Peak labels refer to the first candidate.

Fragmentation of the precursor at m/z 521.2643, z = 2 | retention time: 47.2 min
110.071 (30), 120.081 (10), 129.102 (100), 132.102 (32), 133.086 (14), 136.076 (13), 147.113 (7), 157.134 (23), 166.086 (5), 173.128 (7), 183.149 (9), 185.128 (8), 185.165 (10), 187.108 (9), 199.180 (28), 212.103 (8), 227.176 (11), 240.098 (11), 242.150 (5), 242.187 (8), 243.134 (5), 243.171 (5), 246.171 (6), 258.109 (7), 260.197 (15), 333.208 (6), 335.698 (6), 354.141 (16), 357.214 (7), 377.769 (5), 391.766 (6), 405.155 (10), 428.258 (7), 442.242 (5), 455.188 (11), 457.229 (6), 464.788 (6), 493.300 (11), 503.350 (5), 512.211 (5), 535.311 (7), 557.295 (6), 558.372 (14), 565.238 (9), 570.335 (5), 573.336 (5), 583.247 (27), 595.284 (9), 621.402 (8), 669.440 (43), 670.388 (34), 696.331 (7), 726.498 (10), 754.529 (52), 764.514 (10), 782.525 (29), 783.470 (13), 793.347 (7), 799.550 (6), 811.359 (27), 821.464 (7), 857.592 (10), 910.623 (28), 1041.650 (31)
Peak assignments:
imm H 110.071
y1 132.102
int(GAI) 242.150
b3 354.141
b4 455.188
b5 512.211
b6-H2O 565.238
b6 583.247
b7 696.331
b8-H2O 793.347
b8 811.359
Rank 1: SEHTGAIDVL, almost certain
Modified residues: none | Molecular formula: C44H72N12O17 | Theoretical neutral mass: 1040.5138 Da | Backbone bonds with an ion: 7 of 9 | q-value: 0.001 | Protein match: Protein TMED8 (TMED8, Q6PL24) | Protein's organism: Homo sapiens | Residues the ladder does not order: S1-H3

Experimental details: Sample species: Homo sapiens. Recorded for this sample: material: lung tumor tissue; clinical group: non-small cell lung carcinoma; extract: MHC class I immunoprecipitation (W6/32), eluted peptides. No protease was used to prepare these peptides. Instrument for these spectra: orbitrap.